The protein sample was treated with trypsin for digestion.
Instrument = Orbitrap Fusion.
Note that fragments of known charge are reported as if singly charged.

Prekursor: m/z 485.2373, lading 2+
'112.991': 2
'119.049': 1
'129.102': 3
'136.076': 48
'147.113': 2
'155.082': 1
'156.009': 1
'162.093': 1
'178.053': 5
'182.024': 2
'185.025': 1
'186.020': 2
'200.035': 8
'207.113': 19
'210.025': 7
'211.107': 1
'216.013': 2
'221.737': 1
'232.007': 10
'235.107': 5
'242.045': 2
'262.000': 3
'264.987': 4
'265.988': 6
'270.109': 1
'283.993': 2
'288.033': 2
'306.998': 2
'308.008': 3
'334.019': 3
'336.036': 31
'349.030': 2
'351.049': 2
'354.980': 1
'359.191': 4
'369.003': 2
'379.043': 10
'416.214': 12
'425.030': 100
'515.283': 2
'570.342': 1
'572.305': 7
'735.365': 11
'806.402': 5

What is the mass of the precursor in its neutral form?
968.460 Da [(m/z − 1.00728) × 2].

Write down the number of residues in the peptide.
9 residues in total.

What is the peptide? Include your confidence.
YAYGVGPDK
Conf.: 0.99

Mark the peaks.
Imm-Y 136.076 | a_2 207.113 | y_4 416.214 | y_7 735.365 | y_6 572.305 | b_2 235.107 | y_8 806.402 | y_3 359.191 | y_1-H2O 129.102 | y_5 515.283 | y_1 147.113 | GPD internal 270.109

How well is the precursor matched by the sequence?
Error in ppm: -0.3 (calculated m/z 485.2374).

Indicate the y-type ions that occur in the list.
y1, y3, y4, y5, y6, y7 and y8.